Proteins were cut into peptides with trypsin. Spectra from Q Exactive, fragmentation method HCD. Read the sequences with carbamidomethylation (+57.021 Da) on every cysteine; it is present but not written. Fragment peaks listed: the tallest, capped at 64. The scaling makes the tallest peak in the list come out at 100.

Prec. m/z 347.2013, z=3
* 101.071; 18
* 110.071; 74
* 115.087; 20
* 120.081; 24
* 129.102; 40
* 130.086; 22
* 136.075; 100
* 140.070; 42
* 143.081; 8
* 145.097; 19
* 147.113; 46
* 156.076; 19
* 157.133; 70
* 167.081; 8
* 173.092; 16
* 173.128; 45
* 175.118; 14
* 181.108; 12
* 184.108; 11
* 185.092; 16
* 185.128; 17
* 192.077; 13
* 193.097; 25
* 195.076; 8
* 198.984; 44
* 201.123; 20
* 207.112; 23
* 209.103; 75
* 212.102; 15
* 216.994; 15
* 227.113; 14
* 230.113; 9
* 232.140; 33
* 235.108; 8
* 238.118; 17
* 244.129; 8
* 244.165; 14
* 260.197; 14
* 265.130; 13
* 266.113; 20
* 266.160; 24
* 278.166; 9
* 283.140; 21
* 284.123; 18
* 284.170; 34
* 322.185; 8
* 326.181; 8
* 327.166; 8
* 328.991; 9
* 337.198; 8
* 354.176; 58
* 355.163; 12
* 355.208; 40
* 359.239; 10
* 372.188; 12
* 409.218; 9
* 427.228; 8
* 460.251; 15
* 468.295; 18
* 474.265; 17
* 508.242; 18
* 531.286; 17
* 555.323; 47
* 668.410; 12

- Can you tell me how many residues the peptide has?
  Number of residues: 10.

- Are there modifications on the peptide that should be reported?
  No, none to report.

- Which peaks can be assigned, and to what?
  101.07 → a1+
110.07 → imm(H)
129.10 → y1-H2O+
130.09 → y1-NH3+
147.11 → y1+
212.10 → b2-H2O+
230.11 → b2+
244.13 → TAA internal
266.16 → y2-H2O+
278.17 → y5++
283.14 → b3-H2O+
284.12 → b3-NH3+
284.17 → y2+
322.19 → IAH internal
337.20 → y3-H2O+
354.18 → b4-H2O+
355.16 → b4-NH3+
355.21 → y3+
372.19 → b4+
409.22 → SIAH internal
468.30 → y4+
555.32 → y5+
668.41 → y6+

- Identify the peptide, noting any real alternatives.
  QTAALSIAHK
Confidence: 99%
Other candidates: none found

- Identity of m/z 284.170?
  Peak m/z 284.170 -> y2+: the last 2 residues (HK), charge 1+.

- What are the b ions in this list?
  b2 and b4.

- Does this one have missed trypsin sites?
  It has none.